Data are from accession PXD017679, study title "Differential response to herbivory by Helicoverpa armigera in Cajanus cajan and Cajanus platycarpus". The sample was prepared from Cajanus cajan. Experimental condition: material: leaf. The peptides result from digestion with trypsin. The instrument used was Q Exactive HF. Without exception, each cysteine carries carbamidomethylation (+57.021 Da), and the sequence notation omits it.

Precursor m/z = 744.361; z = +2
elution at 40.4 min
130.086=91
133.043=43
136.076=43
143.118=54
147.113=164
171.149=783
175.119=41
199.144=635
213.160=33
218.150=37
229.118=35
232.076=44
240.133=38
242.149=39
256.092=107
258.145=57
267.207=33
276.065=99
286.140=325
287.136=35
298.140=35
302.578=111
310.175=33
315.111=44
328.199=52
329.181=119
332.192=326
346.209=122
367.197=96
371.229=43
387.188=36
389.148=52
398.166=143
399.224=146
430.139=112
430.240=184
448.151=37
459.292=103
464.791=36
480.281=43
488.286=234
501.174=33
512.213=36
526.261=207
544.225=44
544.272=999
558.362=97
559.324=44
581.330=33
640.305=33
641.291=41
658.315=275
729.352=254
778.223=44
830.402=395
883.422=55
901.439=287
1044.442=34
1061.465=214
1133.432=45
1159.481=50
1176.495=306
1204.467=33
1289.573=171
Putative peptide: VVIDCATANPDGQK
Assignment confidence: 0.99
Matched intensity: 65%
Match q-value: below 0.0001
Source protein: ATP citrate synthase (KK1_012432, A0A151TGI5)
Location: 319-332
Organism: Cajanus cajan
Stretches of unproven order: A6-T7, P10-D11, G12-Q13
Peak identities:
- 130.086: y(1)-NH3
- 133.043: imm. C(cam)
- 147.113: y(1)
- 171.149: a(2)
- 199.144: b(2)
- 213.160: int(VI)
- 229.118: int(ID)
- 232.076: int(CA)
- 258.145: y(2)-NH3
- 276.065: int(DC)
- 287.136: int(TAN)
- 332.192: y(3)
- 389.148: int(IDC)
- 398.166: int(ANPD)
- 448.151: int(DCAT)
- 526.261: y(5)-H2O
- 544.272: y(5)
- 640.305: b(6)-H2O
- 641.291: y(6)-NH3
- 729.352: y(7)
- 830.402: b(8)
- 883.422: y(9)-H2O
- 901.439: y(9)
- 1044.442: y(10)-NH3
- 1061.465: y(10)
- 1176.495: y(11)
- 1289.573: y(12)